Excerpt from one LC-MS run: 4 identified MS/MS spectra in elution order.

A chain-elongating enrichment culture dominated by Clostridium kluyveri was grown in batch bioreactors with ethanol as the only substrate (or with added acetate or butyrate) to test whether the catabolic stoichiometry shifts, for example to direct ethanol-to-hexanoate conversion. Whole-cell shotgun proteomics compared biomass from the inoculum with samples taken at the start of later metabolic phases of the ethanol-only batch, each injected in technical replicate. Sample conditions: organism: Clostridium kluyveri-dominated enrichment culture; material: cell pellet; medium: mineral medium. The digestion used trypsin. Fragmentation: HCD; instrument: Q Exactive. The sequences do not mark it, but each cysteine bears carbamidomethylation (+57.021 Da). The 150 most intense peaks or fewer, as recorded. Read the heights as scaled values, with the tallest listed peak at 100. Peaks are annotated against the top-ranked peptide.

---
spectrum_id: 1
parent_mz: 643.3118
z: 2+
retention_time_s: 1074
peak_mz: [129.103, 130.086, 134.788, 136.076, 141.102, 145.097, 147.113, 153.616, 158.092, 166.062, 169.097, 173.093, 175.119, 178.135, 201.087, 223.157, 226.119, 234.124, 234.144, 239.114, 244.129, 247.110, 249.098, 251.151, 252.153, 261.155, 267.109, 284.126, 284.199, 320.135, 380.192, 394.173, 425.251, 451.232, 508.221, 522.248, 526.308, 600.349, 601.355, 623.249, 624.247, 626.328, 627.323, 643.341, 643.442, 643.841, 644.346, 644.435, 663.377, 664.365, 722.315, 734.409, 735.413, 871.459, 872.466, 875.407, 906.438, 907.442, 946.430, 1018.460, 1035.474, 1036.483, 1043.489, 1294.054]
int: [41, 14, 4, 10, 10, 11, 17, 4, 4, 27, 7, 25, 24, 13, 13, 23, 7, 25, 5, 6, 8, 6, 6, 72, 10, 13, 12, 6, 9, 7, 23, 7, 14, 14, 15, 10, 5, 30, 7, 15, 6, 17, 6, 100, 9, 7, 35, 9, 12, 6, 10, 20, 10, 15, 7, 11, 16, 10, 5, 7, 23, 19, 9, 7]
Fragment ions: y1-H2O (129.103), y1-NH3 (130.086), y1 (147.113), a2 (223.157), y2 (234.144), b2 (251.151), b2 13C (252.153), int ALV (284.199), b3 (380.192), y3 (394.173), b4 (451.232), y4 (508.221), y5 (623.249), y5 13C (624.247), b6 (663.377), y6 (722.315), y8 (906.438), y8 13C (907.442), y9-NH3 (1018.460), y9 (1035.474), y9 13C (1036.483)
Ranking:
1) LHEALVDNCSK (99%)
Modified residues: only the fixed ones
Theoretical neutral mass: 1284.6132 Da

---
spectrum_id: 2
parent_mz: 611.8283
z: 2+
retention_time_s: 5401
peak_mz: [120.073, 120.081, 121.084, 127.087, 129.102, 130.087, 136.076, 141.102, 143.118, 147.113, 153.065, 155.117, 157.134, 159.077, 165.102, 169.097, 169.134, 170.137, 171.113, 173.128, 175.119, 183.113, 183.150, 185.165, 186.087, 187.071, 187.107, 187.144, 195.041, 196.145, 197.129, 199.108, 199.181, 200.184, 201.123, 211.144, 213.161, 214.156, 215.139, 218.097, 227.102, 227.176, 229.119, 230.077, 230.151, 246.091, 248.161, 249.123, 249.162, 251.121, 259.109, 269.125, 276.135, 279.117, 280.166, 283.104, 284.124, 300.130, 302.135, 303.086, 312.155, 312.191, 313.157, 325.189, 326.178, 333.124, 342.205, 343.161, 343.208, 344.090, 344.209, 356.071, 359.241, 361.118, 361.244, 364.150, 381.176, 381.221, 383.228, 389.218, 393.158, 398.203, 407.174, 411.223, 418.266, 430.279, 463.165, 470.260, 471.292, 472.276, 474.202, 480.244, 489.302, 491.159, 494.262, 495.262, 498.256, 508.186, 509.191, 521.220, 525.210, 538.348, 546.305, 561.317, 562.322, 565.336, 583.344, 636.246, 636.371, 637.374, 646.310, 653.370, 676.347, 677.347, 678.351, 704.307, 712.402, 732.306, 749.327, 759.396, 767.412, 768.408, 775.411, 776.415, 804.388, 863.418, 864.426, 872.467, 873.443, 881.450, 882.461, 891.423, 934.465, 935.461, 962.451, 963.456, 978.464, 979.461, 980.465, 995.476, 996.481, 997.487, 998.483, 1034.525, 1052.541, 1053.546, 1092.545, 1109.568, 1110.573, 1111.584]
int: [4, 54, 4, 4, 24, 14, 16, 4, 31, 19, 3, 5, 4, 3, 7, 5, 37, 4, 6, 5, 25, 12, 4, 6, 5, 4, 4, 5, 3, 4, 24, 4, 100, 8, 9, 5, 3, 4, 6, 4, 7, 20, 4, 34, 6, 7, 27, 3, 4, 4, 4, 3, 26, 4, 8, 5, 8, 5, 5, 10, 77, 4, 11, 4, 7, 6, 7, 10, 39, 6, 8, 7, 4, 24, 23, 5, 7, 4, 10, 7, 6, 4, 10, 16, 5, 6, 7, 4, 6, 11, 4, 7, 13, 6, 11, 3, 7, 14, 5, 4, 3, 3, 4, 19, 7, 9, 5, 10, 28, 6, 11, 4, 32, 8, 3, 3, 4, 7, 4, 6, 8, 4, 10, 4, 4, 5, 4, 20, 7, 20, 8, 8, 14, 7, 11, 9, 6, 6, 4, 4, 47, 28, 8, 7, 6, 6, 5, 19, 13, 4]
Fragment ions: imm F (120.081), imm F 13C (121.084), y1-H2O (129.102), y1-NH3 (130.087), y1 (147.113), a2 (199.181), a2 13C (200.184), b2 (227.176), y2-H2O (230.151), y2 (248.161), y2 13C (249.162), b3 (342.205), int LDN (343.161), int DNM (361.118), y3 (361.244), int FQI (389.218), int NMF (393.158), int MFQ (407.174), y4-H2O (471.292), y4-NH3 (472.276), int LDNM (474.202), y4 (489.302), int DNMF (508.186), int DNMF 13C (509.191), int NMFQ (521.220), y5 (636.371), y5 13C (637.374), y6 (767.412), y7 (881.450), y7 13C (882.461), y8-H2O (978.464), y8-H2O 13C (979.461), y8-H2O 13C2 (980.465), y8 (996.481), y8 13C (997.487), y8 13C2 (998.483), y9-NH3 (1092.545), y9 (1109.568), y9 13C (1110.573), y9 13C2 (1111.584)
Ranking:
1) ILDNMFQITK (99%)
Modified residues: none
Theoretical neutral mass: 1221.6427 Da

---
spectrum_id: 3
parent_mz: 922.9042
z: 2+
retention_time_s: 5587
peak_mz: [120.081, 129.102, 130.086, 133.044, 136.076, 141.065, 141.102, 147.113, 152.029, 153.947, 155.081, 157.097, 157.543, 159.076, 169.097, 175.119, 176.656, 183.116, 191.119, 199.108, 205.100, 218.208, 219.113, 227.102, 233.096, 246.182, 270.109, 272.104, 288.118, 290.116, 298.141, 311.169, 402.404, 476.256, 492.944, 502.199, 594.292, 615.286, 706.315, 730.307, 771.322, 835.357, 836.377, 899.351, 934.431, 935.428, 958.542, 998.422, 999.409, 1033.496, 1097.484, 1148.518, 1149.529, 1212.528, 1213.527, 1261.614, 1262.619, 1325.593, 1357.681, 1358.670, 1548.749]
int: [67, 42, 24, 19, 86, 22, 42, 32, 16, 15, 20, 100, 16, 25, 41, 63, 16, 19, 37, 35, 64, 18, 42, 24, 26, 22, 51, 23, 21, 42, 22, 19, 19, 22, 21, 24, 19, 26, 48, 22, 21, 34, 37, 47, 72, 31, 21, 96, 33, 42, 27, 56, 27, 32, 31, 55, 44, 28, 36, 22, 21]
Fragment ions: imm F (120.081), y1 (175.119), a2 (205.100), b2 (233.096), int GTE-H2O (270.109), b3-H2O (272.104), int GTE (288.118), b3 (290.116), b5-H2O (502.199), b6-H2O (615.286), y6-CH4SO (706.315), b7-H2O (730.307), y7-CH4SO (835.357), y7 (899.351), y8 (998.422), y9-CH4SO (1033.496), y9 (1097.484), y10-CH4SO (1148.518), y10-CH4SO 13C (1149.529), y10 (1212.528), y10 13C (1213.527), y11 (1325.593)
Ranking:
1) TMGTELDVVEGM[+15.9949]EFDR (99%)
Modified residues: oxidation on M12
Theoretical neutral mass: 1843.7968 Da

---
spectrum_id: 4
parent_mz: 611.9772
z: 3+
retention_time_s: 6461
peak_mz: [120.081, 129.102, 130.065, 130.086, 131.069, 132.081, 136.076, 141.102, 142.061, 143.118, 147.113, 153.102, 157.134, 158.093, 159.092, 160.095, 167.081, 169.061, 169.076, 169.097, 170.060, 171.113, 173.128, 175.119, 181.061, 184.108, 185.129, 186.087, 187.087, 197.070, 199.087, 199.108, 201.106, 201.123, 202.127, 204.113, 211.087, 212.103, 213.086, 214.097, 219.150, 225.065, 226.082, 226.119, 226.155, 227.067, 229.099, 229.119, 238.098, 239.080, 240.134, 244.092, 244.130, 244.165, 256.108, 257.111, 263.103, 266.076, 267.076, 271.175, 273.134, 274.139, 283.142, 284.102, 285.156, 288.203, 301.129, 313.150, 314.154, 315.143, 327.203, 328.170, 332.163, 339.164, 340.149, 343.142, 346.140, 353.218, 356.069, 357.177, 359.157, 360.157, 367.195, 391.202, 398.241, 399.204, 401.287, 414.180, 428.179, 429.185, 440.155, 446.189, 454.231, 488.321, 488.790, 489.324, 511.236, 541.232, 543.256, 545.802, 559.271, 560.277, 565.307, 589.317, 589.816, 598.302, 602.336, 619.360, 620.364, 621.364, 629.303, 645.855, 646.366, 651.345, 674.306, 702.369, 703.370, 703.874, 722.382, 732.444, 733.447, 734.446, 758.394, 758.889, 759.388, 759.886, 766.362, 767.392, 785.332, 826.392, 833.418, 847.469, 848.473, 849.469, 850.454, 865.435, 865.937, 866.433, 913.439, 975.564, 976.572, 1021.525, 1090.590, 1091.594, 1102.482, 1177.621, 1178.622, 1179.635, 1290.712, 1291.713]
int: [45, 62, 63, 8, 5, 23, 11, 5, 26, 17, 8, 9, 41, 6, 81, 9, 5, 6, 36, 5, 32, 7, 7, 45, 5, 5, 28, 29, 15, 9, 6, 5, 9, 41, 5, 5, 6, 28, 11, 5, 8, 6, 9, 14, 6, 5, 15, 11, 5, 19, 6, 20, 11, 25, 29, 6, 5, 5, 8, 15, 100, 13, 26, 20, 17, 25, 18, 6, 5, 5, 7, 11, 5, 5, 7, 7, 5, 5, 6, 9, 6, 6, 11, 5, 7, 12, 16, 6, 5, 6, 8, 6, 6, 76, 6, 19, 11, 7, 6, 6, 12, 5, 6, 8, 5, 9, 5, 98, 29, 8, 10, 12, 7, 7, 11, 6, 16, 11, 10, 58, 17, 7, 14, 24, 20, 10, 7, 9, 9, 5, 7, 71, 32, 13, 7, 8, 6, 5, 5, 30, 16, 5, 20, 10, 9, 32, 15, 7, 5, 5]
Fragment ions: y1-NH3 (158.093), imm W (159.092), imm W 13C (160.095), int LS-CO (173.128), y1 (175.119), int LS (201.123), int LS 13C (202.127), int DL (229.119), int QD (244.092), int DK (244.130), y2-NH3 (271.175), a2 (273.134), a2 13C (274.139), b2-NH3 (284.102), y2 (288.203), b2 (301.129), int IMS-H2O (314.154), int WQ (315.143), int IMS (332.163), int QDL (357.177), int DKD (359.157), int DIM (360.157), y3 (401.287), b3 (429.185), int SDKD (446.189), y4 (488.321), y4 13C (489.324), int WQDL (543.256), y9^2 (545.802), y10^2 (589.317), y10^2 13C (589.816), y5-NH3 (602.336), y5 (619.360), y5 13C (620.364), y5 13C2 (621.364), y11^2 (645.855), y12^2 (703.370), y12^2 13C (703.874), y6 (732.444), y6 13C (733.447), y6 13C2 (734.446), y13-H2O^2 (758.394), y13-NH3^2 (758.889), y13-NH3^2 13C (759.388), y13-NH3^2 13C2 (759.886), y13^2 (767.392), y7 (847.469), y7 13C (848.473), y7 13C2 (849.469), y8 (975.564), y8 13C (976.572), y9 (1090.590), y9 13C (1091.594), b9 (1102.482), y10 (1177.621), y10 13C (1178.622), y10 13C2 (1179.635), y11 (1290.712), y11 13C (1291.713)
Ranking:
1) NWQDLSDKDIMSIIR (98%)
Modified residues: none
Theoretical neutral mass: 1832.9091 Da
Apparently also in the isolation window: ANVLIFPDIQAGNIGYK, charge 3, m/z 611.67; its peaks: y1 (147.113), b2 (186.087), b3 (285.156), y3 (367.195), b4 (398.241), y6 (651.345), y7 (722.382)